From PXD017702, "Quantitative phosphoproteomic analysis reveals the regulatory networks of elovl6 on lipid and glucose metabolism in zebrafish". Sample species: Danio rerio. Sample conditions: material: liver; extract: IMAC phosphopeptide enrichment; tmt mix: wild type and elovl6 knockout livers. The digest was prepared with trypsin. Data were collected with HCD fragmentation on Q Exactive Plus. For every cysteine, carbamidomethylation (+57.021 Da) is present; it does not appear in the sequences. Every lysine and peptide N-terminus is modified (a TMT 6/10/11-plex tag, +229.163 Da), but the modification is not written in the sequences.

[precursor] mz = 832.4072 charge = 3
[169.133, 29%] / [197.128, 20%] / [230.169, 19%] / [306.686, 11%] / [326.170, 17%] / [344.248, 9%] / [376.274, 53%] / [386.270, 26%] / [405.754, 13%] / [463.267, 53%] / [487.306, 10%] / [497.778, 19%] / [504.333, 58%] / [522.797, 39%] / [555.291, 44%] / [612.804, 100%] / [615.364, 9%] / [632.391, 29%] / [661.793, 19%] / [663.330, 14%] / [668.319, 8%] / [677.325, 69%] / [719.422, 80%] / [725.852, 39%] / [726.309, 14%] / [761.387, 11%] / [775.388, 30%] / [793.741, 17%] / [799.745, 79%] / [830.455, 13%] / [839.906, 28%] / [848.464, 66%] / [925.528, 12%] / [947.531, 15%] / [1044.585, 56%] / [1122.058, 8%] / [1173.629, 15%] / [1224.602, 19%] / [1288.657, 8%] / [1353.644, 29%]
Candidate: RPEVVDS(+79.97)DDEPVESQQK - 99%
Modifications: phosphorylation on S7
Chemical formula: C96[13C]8H170N25[15N]2O41P
Theoretical neutral mass: 2494.1994 Da
Mass error: +0.1 ppm
Intensity explained: 95%
From protein: DNA polymerase delta subunit 3 (pold3, A0A8M1N920)
Protein's organism: Danio rerio
Measured neutral mass: 2494.200 Da
Peak assignments:
169.133: internal-PV-CO
197.128: internal-PV
230.169: whole tag
306.686: b(3)^2+
326.170: internal-PEV
376.274: y(1)
386.270: b(1)
405.754: b(5)^2+
463.267: b(6)^2+
487.306: y(2)-NH3
497.778: b(7)-H3PO4^2+
504.333: y(2)
522.797: y(7)^2+
555.291: b(8)-H3PO4^2+
612.804: b(9)-H3PO4^2+
615.364: y(3)-NH3
632.391: y(3)
661.793: b(9)^2+
677.325: b(10)-H3PO4^2+
719.422: y(4)
725.852: b(11)-H3PO4^2+
726.309: b(10)^2+
775.388: b(12)-H3PO4^2+
799.745: parent-H3PO4^3+
830.455: y(5)-H2O
839.906: b(13)-H3PO4^2+
848.464: y(5)
925.528: b(6)
947.531: y(6)
1044.585: y(7)
1173.629: y(8)
1224.602: b(9)-H3PO4
1288.657: y(9)
1353.644: b(10)-H3PO4